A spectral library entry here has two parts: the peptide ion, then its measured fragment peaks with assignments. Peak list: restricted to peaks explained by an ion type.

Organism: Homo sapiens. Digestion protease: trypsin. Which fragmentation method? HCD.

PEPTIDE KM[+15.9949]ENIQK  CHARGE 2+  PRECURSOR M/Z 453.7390
84.045 <176> <immonium E-H2O>
84.082 <999> <immonium K-NH3>
86.097 <306> <immonium L/I>
101.072 <437> <immonium Q>
101.108 <63> <a1+>
102.056 <75> <immonium E>
129.103 <852> <y1-H2O+>
130.087 <362> <y1-NH3+>
147.113 <526> <y1+>
212.141 <48> <b2-CH4SO+>
257.162 <46> <y2-H2O+>
258.146 <107> <y2-NH3+>
275.172 <53> <y2+>
421.741 <195> <precursor-CH4SO++>
445.226 <123> <precursor-NH3++>
502.197 <57> <b4-NH3+>
519.223 <73> <b4+>
632.300 <69> <b5+>
714.381 <91> <y6-CH4SO+>
778.375 <52> <y6+>
Confidence: fairly confident

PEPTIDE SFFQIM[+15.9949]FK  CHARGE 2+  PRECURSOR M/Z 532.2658
84.045 <148> <immonium Q-NH3>
84.082 <282> <immonium K-NH3>
86.097 <999> <immonium L/I>
101.072 <63> <immonium Q>
104.054 <32> <immonium M>
120.081 <510> <immonium F>
129.103 <171> <y1-H2O+>
130.087 <118> <y1-NH3+>
147.113 <148> <y1+>
207.113 <298> <a2+>
235.108 <56> <b2+>
242.150 <36> <internal QI>
276.133 <40> <internal FQ>
294.182 <27> <y2+>
441.219 <32> <y3+>
490.305 <28> <y4-CH4SO+>
554.300 <50> <y4+>
765.435 <40> <y6-CH4SO+>
829.430 <34> <y6+>
Confidence: confident

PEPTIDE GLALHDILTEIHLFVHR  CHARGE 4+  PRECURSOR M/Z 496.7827
143.118 <999> <a2+>
171.113 <230> <b2+>
175.120 <572> <y1+>
242.151 <175> <b3+>
404.734 <191> <y6++>
411.250 <124> <y3+>
543.968 <336> <y13+++>
558.316 <575> <y4+>
576.321 <151> <y9++>
671.399 <448> <y5+>
808.457 <424> <y6+>
Confidence: confident

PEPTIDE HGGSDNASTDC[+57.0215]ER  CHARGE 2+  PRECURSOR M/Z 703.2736
110.072 <999> <immonium H>
167.093 <94> <a2+>
175.119 <120> <y1+>
195.088 <594> <b2+>
234.099 <69> <b3-H2O+>
252.109 <40> <b3+>
436.158 <46> <b5-H2O+>
454.168 <104> <b5+>
464.192 <226> <y3+>
568.214 <65> <b6+>
639.251 <51> <b7+>
680.268 <56> <y5+>
694.270 <344> <precursor-H2O++>
767.297 <138> <y6+>
838.333 <61> <y7+>
942.346 <81> <b10+>
952.384 <146> <y8+>
1154.435 <44> <y10+>
1211.469 <233> <y11+>
1268.476 <454> <y12+>
Confidence: confident

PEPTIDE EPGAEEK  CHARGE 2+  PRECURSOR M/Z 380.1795
70.066 <296> <immonium P>
84.045 <120> <immonium E-H2O>
84.082 <999> <immonium K-NH3>
101.108 <49> <immonium K>
102.056 <129> <a1+>
129.103 <293> <y1-H2O+>
130.087 <152> <y1-NH3+>
147.113 <207> <y1+>
209.093 <312> <b2-H2O+>
258.110 <36> <internal GAE>
258.146 <94> <y2-H2O+>
276.157 <75> <y2+>
337.152 <19> <b4-H2O+>
387.190 <91> <y3-H2O+>
405.198 <27> <y3+>
533.255 <154> <y5+>
Confidence: confident

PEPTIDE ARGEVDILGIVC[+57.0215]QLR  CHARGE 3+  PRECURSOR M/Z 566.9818
143.118 <135> <internal LG-CO>
158.093 <46> <y1-NH3+>
171.113 <86> <internal LG>
175.119 <258> <y1+>
185.165 <65> <internal IV-CO>
213.160 <41> <internal IV>
288.204 <96> <y2+>
289.098 <35> <internal C[+57.0215]Q>
338.184 <71> <y5++>
371.197 <41> <b7++>
416.261 <130> <y3+>
456.251 <35> <b9++>
559.268 <39> <y4-NH3+>
576.293 <571> <y4+>
628.306 <999> <b6+>
675.362 <633> <y5+>
741.391 <623> <b7+>
788.448 <129> <y6+>
826.481 <46> <a8+>
828.441 <35> <y7-NH3+>
845.468 <827> <y7+>
854.475 <108> <b8+>
883.495 <42> <a9+>
911.496 <537> <b9+>
958.553 <99> <y8+>
996.587 <58> <a10+>
1024.583 <96> <b10+>
Confidence: confident